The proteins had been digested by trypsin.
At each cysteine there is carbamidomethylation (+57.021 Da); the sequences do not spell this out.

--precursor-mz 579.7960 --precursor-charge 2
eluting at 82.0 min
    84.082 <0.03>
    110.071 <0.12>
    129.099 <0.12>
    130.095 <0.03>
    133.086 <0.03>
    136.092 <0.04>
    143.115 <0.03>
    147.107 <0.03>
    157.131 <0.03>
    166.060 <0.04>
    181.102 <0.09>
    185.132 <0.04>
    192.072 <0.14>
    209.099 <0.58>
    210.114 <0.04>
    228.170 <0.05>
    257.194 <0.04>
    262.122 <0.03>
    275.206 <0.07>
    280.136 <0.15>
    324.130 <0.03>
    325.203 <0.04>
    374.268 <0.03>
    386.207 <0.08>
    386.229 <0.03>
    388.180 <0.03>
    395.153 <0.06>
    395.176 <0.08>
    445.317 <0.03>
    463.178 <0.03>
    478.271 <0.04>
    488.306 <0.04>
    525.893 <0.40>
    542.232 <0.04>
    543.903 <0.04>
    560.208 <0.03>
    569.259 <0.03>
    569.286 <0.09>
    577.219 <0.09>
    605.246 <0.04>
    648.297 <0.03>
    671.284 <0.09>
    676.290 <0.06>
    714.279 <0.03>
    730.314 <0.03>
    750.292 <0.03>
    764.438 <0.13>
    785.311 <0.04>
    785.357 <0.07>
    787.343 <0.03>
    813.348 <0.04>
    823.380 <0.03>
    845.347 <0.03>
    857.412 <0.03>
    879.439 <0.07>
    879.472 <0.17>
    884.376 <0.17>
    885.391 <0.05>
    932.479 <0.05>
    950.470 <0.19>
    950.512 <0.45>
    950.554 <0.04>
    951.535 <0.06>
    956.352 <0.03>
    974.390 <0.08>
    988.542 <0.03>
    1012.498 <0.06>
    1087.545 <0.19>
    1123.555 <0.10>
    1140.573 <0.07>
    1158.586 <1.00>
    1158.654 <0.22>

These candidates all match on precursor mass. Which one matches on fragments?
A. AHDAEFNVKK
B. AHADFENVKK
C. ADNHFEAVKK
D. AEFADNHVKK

B; AHADFENVKK.

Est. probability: 99%
Ion assignments:
y2	275.206
y3	374.268
y4	488.306
y6	764.438
y7	879.472
y8	950.512
y9	1087.545
b2	209.099
b3	280.136
b5	542.232
b6	671.284
b7	785.311
b8	884.376
b9	1012.498
y2-H2O	257.194
y8-H2O	932.479
p	1158.586
internal HAD	324.130
internal ADFE	463.178
immonium H	110.071